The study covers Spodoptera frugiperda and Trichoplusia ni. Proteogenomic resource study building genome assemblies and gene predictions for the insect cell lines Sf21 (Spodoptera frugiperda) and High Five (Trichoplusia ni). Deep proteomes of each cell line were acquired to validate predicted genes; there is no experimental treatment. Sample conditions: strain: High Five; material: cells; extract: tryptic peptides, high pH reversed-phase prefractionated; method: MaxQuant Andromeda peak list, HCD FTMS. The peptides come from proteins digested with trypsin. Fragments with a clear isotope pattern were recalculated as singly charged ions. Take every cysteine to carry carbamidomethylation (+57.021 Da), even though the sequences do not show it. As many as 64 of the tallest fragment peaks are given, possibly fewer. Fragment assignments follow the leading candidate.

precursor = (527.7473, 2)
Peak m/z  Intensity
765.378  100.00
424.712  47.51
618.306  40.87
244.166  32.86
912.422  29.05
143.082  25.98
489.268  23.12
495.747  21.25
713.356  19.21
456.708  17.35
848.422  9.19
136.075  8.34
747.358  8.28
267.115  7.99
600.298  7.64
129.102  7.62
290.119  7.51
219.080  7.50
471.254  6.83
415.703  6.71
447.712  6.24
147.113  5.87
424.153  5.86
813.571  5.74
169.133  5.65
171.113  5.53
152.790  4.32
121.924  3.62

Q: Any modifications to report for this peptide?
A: Yes, report oxidation on M3.

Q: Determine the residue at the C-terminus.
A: Lysine, i.e. K.

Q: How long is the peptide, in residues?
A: 10 amino acid residues.

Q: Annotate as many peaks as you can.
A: 129.102 [y1-H2O], 143.082 [b2], 147.113 [y1], 219.080 [int AM[+15.9949]], 244.166 [y2], 290.119 [b3], 424.153 [int M[+15.9949]FE], 424.712 [y8-CH4SO++], 456.708 [y8++], 471.254 [y5-H2O], 489.268 [y5], 495.747 [p-CH4SO++], 600.298 [y6-H2O], 618.306 [y6], 765.378 [y7], 912.422 [y8]

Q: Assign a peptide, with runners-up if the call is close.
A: AAM[+15.9949]FETGSPK
Chance of being right: 99%

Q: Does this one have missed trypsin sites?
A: The peptide contains none.

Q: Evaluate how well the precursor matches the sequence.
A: m/z calculated: 527.7473. Resulting error: 0.0 ppm.

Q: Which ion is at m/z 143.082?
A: Peak m/z 143.082 -> b2: the first 2 residues (AA), charge 1+.